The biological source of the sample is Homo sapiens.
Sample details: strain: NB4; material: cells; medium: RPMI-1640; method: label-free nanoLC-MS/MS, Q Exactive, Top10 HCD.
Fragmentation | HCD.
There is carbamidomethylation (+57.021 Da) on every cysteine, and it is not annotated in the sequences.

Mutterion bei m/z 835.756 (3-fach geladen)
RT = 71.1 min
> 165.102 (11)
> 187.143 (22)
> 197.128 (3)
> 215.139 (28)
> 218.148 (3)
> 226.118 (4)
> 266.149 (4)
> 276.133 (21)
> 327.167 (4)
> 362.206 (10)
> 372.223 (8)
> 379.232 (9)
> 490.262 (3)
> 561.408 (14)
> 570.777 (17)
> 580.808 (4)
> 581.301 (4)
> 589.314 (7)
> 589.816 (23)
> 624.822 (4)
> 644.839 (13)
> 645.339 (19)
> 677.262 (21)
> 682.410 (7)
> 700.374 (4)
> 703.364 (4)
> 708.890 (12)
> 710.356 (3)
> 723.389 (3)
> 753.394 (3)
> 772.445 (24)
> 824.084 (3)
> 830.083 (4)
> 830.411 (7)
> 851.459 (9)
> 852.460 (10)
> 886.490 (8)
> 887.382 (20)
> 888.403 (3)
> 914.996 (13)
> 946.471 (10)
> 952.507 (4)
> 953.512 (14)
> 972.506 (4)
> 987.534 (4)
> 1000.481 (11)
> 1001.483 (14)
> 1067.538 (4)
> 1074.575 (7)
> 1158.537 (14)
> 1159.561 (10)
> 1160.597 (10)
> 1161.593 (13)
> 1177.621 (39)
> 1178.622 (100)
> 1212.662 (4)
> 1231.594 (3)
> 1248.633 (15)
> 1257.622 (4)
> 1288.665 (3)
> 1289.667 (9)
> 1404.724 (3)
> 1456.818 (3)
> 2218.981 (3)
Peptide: [-17.0265]-QNAQHDPLLTGVSSSTNPFRPQK
Confidence in the match: high
Close rivals: none
Matched intensity: 30%
Bonds covered: 12 of 22
Stretches of unproven order: Q1-H5, P7-L9, P18-R20, P21-K23
Interpreted peaks: {"y(3)": 372.223, "b(11)-H2O++": 570.777, "y(10)++": 581.301, "y(11)++": 624.822, "b(6)": 677.262, "y(14)++": 753.394, "y(6)": 772.445, "precursor-NH3+++": 830.083, "precursor-NH3+++ iso1": 830.411, "y(7)": 886.490, "y(17)++": 914.996, "y(18)++": 972.506, "y(8)": 987.534, "b(9)": 1000.481, "b(9) iso1": 1001.483, "y(9)": 1074.575, "b(11)": 1158.537, "y(10)": 1161.593, "y(11)-NH3": 1231.594, "y(11)": 1248.633, "b(12)": 1257.622, "y(13)": 1404.724}